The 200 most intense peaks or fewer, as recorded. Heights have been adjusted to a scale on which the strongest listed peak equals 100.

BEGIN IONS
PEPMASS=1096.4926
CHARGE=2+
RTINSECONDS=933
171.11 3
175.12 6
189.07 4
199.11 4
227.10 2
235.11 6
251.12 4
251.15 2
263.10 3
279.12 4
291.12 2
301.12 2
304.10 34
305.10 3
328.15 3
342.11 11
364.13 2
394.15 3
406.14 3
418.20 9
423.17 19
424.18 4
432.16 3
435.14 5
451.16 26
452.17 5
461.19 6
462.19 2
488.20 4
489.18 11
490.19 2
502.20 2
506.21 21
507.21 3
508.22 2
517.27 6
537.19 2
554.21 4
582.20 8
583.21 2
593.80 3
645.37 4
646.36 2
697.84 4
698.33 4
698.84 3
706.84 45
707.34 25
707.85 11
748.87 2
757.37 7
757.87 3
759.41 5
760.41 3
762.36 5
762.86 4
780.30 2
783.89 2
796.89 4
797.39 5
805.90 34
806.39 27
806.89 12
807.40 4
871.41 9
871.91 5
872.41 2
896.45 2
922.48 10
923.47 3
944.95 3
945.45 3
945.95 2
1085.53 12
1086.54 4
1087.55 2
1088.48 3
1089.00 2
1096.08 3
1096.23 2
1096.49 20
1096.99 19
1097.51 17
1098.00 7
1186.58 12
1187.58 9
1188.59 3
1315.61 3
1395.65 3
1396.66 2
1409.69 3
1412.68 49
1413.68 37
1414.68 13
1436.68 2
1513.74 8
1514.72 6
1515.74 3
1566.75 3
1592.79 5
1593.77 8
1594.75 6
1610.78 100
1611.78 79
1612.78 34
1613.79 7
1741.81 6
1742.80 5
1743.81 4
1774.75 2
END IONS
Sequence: GMDFMPTPETYYNKVNER
Confidence in the match: 0.99
Lower-ranked matches: none
Molecular formula: C96H142N24O31S2; Calculated mass: 2190.9714 Da; Mass error: -0.4 ppm; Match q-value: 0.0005; Precursor neutral mass: 2190.971 Da; Order not shown by the fragments: G1-M2, N16-E17
Fragment ions: 175.12: y1; 418.20: y3; 517.27: y4; 645.37: y5; 759.41: y6; 922.48: y7; 1085.53: y8; 1186.58: y9; 593.80: y9^2; 1315.61: y10; 1412.68: y11; 706.84: y11^2; 1513.74: y12; 757.37: y12^2; 1610.78: y13; 805.90: y13^2; 1741.81: y14; 871.41: y14^2; 944.95: y15^2; 189.07: b2; 304.10: b3; 451.16: b4; 582.20: b5; 780.30: b7; 1395.65: y11-17; 697.84: y11-18^2; 698.33: y11-17^2; 748.87: y12-17^2; 1592.79: y13-18; 1593.77: y13-17; 796.89: y13-18^2; 797.39: y13-17^2; 423.17: a4; 554.21: a5; 1096.49: parent^2; 171.11: int(PT-28); 199.11: int(PT); 227.10: int(PE); 235.11: int(DF-28); 251.12: int(FM-28); 263.10: int(DF); 279.12: int(FM); 328.15: int(TPE); 394.15: int(MDF); 305.10: b3 iso1; 424.18: a4 iso1; 452.17: b4 iso1; 698.84: y11-17^2 iso1; 707.34: y11^2 iso1; 707.85: y11^2 iso2; 757.87: y12^2 iso1; 760.41: y6 iso1; 806.39: y13^2 iso1; 806.89: y13^2 iso2; 807.40: y13^2 iso3; 871.91: y14^2 iso1; 872.41: y14^2 iso2; 945.45: y15^2 iso1; 945.95: y15^2 iso2; 1086.54: y8 iso1; 1087.55: y8 iso2; 1096.99: parent^2 iso1; 1187.58: y9 iso1; 1188.59: y9 iso2; 1413.68: y11 iso1; 1414.68: y11 iso2; 1611.78: y13 iso1; 1612.78: y13 iso2; 1613.79: y13 iso3; 1742.80: y14 iso1; 1743.81: y14 iso2

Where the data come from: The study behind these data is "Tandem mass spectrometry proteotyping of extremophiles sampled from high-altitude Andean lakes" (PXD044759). Experimental condition: organism: unclassified Chromatiaceae bacterium; strain: isolate SS13; material: cells. The protease here was trypsin. Instrument = Q Exactive HF.